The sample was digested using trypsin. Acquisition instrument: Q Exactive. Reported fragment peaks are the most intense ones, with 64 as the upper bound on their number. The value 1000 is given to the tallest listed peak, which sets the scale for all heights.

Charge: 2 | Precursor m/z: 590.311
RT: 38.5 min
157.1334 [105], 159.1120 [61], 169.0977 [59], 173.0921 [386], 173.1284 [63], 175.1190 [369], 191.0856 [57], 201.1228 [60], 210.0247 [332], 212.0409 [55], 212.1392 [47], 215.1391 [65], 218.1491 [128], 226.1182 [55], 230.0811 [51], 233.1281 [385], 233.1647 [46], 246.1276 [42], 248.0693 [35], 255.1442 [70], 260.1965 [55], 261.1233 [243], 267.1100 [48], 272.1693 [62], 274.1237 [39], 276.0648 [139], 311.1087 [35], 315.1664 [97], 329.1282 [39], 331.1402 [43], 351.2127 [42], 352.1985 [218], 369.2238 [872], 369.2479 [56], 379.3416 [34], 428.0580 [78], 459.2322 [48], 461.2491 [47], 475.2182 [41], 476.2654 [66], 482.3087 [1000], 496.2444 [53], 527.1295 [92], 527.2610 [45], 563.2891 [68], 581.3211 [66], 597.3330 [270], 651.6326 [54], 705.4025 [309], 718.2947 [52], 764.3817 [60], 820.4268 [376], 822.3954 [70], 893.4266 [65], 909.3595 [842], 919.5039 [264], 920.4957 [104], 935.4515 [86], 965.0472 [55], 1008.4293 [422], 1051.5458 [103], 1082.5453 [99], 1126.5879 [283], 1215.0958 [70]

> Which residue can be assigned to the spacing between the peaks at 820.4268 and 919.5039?
The interval measures 99.0771 and matches valine (V), residue mass 99.0684.

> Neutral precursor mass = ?
Taking the proton mass 1.00728 off the m/z and then multiplying by 2 gives 1178.607 Da.

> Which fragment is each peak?
175.1190 = y1 +R | 476.2654 = y4 +GPF | 705.4025 = y6 +TK | 820.4268 = y7 +D | 919.5039 = y8 +V | 1082.5453 = y9 +Y | 261.1233 = b2 +PY | 475.2182 = b4 +VD | 459.2322 = y4-NH3 | 233.1281 = a2

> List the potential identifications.
PYVDTKGPFR (confident)

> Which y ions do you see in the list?
y1, y4, y6, y7, y8 and y9.